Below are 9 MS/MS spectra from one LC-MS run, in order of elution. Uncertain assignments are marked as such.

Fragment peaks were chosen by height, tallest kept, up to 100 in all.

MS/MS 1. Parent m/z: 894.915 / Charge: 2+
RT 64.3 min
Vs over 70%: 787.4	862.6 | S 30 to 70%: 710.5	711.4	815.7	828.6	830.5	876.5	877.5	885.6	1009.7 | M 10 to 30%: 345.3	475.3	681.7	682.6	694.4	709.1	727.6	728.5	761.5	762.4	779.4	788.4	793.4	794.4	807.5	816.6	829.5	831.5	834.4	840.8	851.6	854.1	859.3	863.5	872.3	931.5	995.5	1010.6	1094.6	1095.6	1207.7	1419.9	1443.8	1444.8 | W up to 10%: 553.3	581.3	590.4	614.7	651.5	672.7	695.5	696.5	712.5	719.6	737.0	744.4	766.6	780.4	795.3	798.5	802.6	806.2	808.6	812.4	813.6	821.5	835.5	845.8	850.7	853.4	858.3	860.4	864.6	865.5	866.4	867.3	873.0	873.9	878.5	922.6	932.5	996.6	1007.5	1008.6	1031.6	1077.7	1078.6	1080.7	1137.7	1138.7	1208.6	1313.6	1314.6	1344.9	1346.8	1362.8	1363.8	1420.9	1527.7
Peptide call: AEDQHLVEM[+15.9949]EDTLNK as its M+1 isotope (99%)
Chemical formula: C73H118N20O30S; Protein: CAP-Gly domain-containing linker protein 1 (CLIP1, P30622); Residues: 720-734
Labelled peaks: 885.6 (precursor-H2O 2+) | 1094.6 (y9) | 694.4 (b6) | 793.4 (b7) | 995.5 (y8) | 1095.6 (y9 iso1) | 475.3 (y4) | 1207.7 (y10) | 1208.6 (y10 iso1) | 737.0 (y12 2+) | 695.5 (b6 iso1) | 581.3 (b5) | 719.6 (y6) | 1527.7 (b13) | 590.4 (y5) | 922.6 (b8) | 1077.7 (y9-NH3) | 996.6 (y8 iso1) | 553.3 (a5) | 1313.6 (b11) | 1344.9 (y11) | 1078.6 (y9-NH3 iso1) | 1314.6 (b11 iso1)

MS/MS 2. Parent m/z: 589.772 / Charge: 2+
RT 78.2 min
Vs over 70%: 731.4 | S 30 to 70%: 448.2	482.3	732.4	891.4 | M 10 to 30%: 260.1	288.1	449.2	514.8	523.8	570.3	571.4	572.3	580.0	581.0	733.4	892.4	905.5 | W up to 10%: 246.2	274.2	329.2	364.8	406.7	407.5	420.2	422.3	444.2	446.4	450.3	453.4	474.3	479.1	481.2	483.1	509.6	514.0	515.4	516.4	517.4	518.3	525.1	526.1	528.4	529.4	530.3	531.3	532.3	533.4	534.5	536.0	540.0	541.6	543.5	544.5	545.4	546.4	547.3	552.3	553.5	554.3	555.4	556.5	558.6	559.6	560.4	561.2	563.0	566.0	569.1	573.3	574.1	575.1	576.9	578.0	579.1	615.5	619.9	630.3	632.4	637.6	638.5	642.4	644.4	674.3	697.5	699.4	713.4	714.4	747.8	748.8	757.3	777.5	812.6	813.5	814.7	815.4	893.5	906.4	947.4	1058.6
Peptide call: C[+71.0371]LC[+57.0215]PPDFAGK (40%)
Labelled peaks: 731.4 (y7) | 448.2 (b3) | 891.4 (y8) | 732.4 (y7 iso1) | 892.4 (y8 iso1) | 288.1 (b2) | 260.1 (a2) | 449.2 (b3 iso1) | 446.4 (y8 2+) | 422.3 (y4) | 757.3 (b6) | 642.4 (b5) | 420.2 (a3)

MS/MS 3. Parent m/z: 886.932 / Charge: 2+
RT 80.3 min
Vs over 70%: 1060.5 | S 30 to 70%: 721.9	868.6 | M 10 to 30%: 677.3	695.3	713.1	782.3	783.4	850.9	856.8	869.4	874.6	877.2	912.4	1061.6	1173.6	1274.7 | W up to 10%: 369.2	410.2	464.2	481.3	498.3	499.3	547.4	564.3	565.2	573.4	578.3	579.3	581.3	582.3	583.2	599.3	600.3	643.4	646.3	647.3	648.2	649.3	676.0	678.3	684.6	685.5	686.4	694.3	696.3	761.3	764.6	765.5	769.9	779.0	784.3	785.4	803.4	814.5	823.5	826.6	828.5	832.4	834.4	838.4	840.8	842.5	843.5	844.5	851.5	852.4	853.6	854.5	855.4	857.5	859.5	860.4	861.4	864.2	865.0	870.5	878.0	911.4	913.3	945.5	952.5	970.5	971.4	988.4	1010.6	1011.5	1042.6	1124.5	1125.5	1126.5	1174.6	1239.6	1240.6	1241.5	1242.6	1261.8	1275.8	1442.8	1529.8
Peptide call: ESNPATIN[+0.9840]AATELDTPK (99%)
Chemical formula: C74H121N19O31; Protein: Tenascin (TNC, P24821); Residues: 973-989
Labelled peaks: 1060.5 (y10) | 721.9 (y14 2+) | 1173.6 (y11) | 713.1 (y14-H2O 2+) | 1061.6 (y10 iso1) | 874.6 (y8) | 1274.7 (y12) | 695.3 (b7-H2O) | 945.5 (y9) | 1442.8 (y14) | 857.5 (y8-NH3) | 582.3 (b6-H2O) | 803.4 (y7) | 600.3 (b6) | 1042.6 (y10-H2O) | 1174.6 (y11 iso1) | 828.5 (b8) | 952.5 (b10-H2O) | 481.3 (b5-H2O) | 970.5 (b10) | 1275.8 (y12 iso1) | 573.4 (y5) | 1529.8 (b15) | 410.2 (b4-H2O)

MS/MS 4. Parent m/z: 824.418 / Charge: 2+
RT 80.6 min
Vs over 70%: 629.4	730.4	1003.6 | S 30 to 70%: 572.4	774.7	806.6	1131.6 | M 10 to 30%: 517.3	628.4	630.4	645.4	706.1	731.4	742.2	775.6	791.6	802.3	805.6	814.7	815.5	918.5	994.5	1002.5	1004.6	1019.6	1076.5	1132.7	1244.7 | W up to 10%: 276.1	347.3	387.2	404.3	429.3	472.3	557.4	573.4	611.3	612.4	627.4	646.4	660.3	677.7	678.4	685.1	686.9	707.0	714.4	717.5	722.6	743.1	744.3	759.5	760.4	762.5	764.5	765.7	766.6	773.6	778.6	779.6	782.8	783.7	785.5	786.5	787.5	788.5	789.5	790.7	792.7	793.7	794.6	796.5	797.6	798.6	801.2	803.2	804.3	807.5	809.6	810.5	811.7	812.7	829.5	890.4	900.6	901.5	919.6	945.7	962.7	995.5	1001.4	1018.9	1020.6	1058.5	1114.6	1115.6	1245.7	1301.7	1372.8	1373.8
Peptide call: FGAQLQC[+71.0371]VTGPQATR (90%)
Chemical formula: C70H114N22O22S; Protein: Plexin-B2 (PLXNB2, O15031); Residues: 942-956
Labelled peaks: 730.4 (y7) | 629.4 (y6) | 1003.6 (y9) | 1131.6 (y10) | 572.4 (y5) | 1004.6 (y9 iso1) | 731.4 (y7 iso1) | 1132.7 (y10 iso1) | 1019.6 (b9) | 918.5 (b8) | 1244.7 (y11) | 630.4 (y6 iso1) | 645.4 (b6) | 628.4 (b6-NH3) | 1076.5 (b10) | 517.3 (b5) | 1002.5 (b9-NH3) | 1245.7 (y11 iso1) | 901.5 (b8-NH3) | 1114.6 (y10-NH3) | 919.6 (b8 iso1) | 1020.6 (b9 iso1) | 1058.5 (b10-H2O) | 404.3 (b4) | 627.4 (b6-H2O) | 347.3 (y3) | 900.6 (b8-H2O) | 1115.6 (y10-NH3 iso1) | 573.4 (y5 iso1) | 1301.7 (b12) | 612.4 (y6-NH3) | 829.5 (y8) | 387.2 (b4-NH3) | 646.4 (b6 iso1) | 611.3 (y6-H2O)

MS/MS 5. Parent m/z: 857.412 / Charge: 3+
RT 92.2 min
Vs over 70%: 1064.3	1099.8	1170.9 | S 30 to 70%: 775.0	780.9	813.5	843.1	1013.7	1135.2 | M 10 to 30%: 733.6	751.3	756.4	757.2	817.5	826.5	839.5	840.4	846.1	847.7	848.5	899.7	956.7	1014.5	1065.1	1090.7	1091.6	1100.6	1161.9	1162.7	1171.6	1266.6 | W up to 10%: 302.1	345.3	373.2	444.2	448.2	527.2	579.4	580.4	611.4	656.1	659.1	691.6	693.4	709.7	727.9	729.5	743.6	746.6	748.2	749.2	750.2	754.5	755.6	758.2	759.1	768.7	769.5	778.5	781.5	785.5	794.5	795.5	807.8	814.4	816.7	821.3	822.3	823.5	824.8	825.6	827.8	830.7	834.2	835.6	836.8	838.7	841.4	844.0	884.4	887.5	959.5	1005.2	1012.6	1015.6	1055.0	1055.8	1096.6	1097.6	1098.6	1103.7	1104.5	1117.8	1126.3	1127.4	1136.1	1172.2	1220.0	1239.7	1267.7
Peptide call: MVAAATNNLC[+57.0215]E[+14.0157]AANAAVQGHASQEK (85%)
Chemical formula: C104H172N34O38S2; Protein: Talin-1 (TLN1, Q9Y490); Residues: 2399-2423
Labelled peaks: 1064.3 (y20 2+) | 1099.8 (y21 2+) | 1170.9 (y23 2+) | 1013.7 (y19 2+) | 1135.2 (y22 2+) | 843.1 (y16 2+) | 780.9 (y23 3+) | 956.7 (y18 2+) | 1090.7 (y21-H2O 2+) | 899.7 (y17 2+) | 733.6 (y21 3+) | 757.2 (y22 3+) | 1171.6 (b11-H2O) | 756.4 (y7) | 302.1 (b3) | 444.2 (b5) | 373.2 (b4) | 1239.7 (y12) | 884.4 (y8) | 691.6 (y14 2+)

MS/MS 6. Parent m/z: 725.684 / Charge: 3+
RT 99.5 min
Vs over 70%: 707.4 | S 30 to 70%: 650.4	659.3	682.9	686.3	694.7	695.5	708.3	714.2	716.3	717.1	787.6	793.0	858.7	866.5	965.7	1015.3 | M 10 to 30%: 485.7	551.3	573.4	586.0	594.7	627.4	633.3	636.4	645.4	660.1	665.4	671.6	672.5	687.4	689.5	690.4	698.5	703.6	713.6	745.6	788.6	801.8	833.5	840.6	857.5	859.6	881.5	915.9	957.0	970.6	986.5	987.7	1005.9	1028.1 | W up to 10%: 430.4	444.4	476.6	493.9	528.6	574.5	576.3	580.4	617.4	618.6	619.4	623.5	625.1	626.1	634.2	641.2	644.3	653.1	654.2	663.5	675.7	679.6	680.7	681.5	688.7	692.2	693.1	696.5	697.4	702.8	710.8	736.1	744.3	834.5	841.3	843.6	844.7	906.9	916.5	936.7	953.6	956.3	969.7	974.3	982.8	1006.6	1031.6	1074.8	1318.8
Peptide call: C[+57.0215]E[+14.0157]VM[+15.9949]HGIEDSEATLEVVVK (85%)
Chemical formula: C91H151N23O34S2; Protein: Aggrecan core protein (ACAN, P16112); Residues: 133-151
Labelled peaks: 858.7 (y8) | 716.3 (y13 2+) | 787.6 (y7) | 694.7 (b12 2+) | 659.3 (b11 2+) | 1015.3 (b18 2+) | 965.7 (b17 2+) | 866.5 (b15 2+) | 793.0 (b14-H2O 2+) | 650.4 (b11-H2O 2+) | 573.4 (y5) | 594.7 (b10 2+) | 859.6 (y8 iso1) | 551.3 (b9 2+) | 857.5 (b7) | 788.6 (y7 iso1) | 987.7 (y9) | 745.6 (b13 2+) | 801.8 (b14 2+) | 840.6 (y8-H2O) | 915.9 (b16 2+) | 986.5 (b8) | 970.6 (y9-NH3) | 493.9 (b8 2+) | 906.9 (b16-H2O 2+) | 1318.8 (y12) | 936.7 (y17 2+) | 1074.8 (y10) | 444.4 (y4) | 574.5 (y5 iso1) | 744.3 (b6)

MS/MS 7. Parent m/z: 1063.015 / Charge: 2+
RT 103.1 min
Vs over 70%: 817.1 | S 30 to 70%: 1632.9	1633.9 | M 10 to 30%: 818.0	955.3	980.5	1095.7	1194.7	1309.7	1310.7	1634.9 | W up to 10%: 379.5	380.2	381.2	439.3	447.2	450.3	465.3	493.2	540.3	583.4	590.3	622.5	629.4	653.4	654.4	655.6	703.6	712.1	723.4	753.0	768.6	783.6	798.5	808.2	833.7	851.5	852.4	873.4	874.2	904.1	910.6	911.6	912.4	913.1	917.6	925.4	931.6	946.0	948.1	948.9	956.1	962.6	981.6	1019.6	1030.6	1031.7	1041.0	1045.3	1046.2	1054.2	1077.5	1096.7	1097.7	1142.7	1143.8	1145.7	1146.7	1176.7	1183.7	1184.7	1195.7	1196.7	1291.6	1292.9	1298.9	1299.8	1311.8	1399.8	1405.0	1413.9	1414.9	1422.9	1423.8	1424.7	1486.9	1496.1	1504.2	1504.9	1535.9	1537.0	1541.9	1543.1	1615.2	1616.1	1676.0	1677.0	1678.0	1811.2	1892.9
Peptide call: TDYIPLLDVDEKTGN[+0.9840]SESK (95%)
Chemical formula: C91H145N21O37; Protein: Microtubule-associated protein 4 (MAP4, P27816); Residues: 45-63
Labelled peaks: 817.1 (y15 2+) | 1632.9 (y15) | 1633.9 (y15 iso1) | 955.3 (y17 2+) | 980.5 (y9) | 1309.7 (y12) | 1194.7 (y11) | 1095.7 (y10) | 1310.7 (y12 iso1) | 808.2 (y15-H2O 2+) | 380.2 (b3) | 1195.7 (y11 iso1) | 851.5 (y8) | 1422.9 (y13) | 723.4 (y7) | 981.6 (y9 iso1) | 1677.0 (b15 iso1) | 1676.0 (b15) | 1423.8 (y13 iso1) | 712.1 (y13 2+) | 450.3 (y4) | 1096.7 (y10 iso1) | 622.5 (y6) | 852.4 (y8 iso1) | 1030.6 (b9) | 493.2 (b4) | 1145.7 (b10) | 931.6 (b8) | 798.5 (b7-H2O) | 962.6 (y9-H2O) | 703.6 (b6) | 381.2 (b3 iso1) | 1146.7 (b10 iso1)

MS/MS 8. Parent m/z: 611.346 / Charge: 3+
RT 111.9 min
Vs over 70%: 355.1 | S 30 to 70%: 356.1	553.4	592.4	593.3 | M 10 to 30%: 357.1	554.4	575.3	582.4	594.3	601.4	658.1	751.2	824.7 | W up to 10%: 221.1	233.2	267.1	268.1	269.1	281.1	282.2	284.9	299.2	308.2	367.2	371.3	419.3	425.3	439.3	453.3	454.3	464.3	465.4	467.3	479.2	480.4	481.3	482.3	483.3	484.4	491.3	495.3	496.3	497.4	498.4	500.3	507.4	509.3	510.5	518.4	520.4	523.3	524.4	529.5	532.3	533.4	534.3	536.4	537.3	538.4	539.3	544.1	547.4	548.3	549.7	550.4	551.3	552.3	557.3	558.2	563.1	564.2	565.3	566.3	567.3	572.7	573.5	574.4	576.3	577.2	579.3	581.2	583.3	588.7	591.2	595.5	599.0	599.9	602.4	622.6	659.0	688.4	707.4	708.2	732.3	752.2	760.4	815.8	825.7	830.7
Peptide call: SPFSVAVSPSLDLSK[+57.0215]IK (20%) / SPFSVAVSPSLD[+57.0215]LSKIK (15%)
Labelled peaks (top candidate): 658.1 (y12 2+) | 751.2 (y14 2+) | 824.7 (y15 2+) | 582.4 (y16 3+) | 707.4 (y13 2+) | 550.4 (y15 3+) | 529.5 (y9 2+) | 532.3 (y4) | 760.4 (y6) | 419.3 (b4) | 688.4 (b7)

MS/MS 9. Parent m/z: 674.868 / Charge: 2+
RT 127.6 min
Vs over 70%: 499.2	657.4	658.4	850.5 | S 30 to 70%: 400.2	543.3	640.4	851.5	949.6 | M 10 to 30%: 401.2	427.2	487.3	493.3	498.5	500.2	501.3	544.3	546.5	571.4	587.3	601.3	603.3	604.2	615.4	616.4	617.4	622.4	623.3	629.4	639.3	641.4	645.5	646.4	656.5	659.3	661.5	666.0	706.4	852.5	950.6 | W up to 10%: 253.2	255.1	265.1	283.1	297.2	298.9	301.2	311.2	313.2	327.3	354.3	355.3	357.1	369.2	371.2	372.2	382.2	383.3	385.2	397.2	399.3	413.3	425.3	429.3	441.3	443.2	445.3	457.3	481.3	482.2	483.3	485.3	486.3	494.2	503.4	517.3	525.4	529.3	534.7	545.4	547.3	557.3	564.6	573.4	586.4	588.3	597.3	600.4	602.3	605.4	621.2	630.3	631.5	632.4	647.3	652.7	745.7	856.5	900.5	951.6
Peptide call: unidentified

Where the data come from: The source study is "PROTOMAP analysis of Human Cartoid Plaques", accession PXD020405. The material is from Homo sapiens. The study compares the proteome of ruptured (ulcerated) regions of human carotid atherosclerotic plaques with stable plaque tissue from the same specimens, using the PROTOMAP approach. 100 µg protein extract separated on 10% SDS-PAGE; each lane cut into 22 bands, in-gel trypsin digestion; label-free LC-MS/MS on LTQ or LTQ Orbitrap Velos. Recorded for this sample: material: carotid atherosclerotic plaque tissue; clinical group: carotid atherosclerosis; method: SDS-PAGE in-gel tryptic digest, label-free LC-MS/MS; fraction: gel band 2. For digestion, trypsin was used. Ion dissociation was performed by CID. Fragment tolerance: 0.5 m/z.